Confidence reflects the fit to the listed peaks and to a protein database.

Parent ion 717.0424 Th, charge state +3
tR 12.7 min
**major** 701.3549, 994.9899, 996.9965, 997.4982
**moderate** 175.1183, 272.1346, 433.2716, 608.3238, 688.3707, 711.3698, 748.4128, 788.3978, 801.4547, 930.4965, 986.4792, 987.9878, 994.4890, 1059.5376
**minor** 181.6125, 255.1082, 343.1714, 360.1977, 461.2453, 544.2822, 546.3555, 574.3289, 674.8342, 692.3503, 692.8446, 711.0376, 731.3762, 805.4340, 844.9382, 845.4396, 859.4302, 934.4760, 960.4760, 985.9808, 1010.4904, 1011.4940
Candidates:
  (tmtpro)-QISDGEREELNLTANR - 0.99
Mods: a TMTpro tag on the N-terminus
Elemental formula: C82[13C]7H150N26[15N]2O33
Share of listed intensity explained: 60%
Backbone bonds with an ion: 13 of 15
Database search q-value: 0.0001
Protein: BAG family molecular chaperone regulator 2 (BAG2, O95816)
Residues: 71-86
Neutral mass: 2148.105 Da
Residues the ladder does not order: S3-D4, A14-N15
Annotated peaks:
y1	175.1183
y2-NH3	272.1346
y3-NH3	343.1714
y3	360.1977
b1	433.2716
y4	461.2453
b2	546.3555
y5	574.3289
y10++	608.3238
b9++	674.8342
y6	688.3707
y12-H2O++	692.3503
y12-NH3++	692.8446
y12++	701.3549
precursor-H2O+++	711.0376
precursor-NH3+++	711.3698
b10++	731.3762
b4	748.4128
b11++	788.3978
y7	801.4547
b5	805.4340
b12++	844.9382
b12++ isotope	845.4396
y8	930.4965
b6	934.4760
y9	1059.5376

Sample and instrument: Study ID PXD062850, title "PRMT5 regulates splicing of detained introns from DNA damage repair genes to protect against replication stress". Origin (species): Homo sapiens. Experimental condition: material: Merkel cell carcinoma cells. The proteins underwent trypsin digestion. Recorded with HCD fragmentation (instrument: Orbitrap Eclipse).